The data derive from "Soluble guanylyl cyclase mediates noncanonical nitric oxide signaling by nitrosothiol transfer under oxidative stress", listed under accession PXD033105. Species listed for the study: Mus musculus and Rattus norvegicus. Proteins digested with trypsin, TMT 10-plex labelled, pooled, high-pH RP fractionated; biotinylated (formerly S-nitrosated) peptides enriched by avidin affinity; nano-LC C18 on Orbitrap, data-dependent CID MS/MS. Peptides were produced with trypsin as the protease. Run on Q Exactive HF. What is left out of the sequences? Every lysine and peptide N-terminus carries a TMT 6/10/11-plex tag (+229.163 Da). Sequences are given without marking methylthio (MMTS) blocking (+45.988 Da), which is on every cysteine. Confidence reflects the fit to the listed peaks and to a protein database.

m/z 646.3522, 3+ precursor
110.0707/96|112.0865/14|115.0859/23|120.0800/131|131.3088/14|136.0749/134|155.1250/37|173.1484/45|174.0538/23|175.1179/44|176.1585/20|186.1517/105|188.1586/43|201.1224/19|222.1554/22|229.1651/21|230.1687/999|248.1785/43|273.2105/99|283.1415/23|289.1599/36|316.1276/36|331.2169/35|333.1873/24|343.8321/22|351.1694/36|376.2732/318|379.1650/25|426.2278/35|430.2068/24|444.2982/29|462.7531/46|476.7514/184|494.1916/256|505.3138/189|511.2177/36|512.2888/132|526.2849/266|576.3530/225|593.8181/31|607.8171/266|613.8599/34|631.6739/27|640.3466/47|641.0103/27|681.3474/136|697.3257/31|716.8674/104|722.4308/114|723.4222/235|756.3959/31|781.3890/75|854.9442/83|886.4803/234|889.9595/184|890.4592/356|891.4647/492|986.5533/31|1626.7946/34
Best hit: CDKTVYFAEK
Match confidence: confident, 99%
Calculated mass: 1936.0407 Da
Backbone bonds with an ion: 9 of 9
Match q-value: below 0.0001
What each peak is:
- y_1, 376.27
- y_2, 505.31
- y_3, 576.35
- y_4, 723.42
- y_5, 886.48
- y_8^2, 722.43
- b_1, 379.17
- b_2, 494.19
- b_3^2, 426.23
- b_4^2, 476.75
- b_5^2, 526.28
- b_6^2, 607.82
- b_7^2, 681.35
- b_8^2, 716.87
- b_9^2, 781.39
- a_1, 351.17
- precursor-H2O^3, 640.35
- int. TV, 201.12
- int. YFAE, 511.22
- immonium F, 120.08
- immonium Y, 136.07
- cleaved tag, 230.17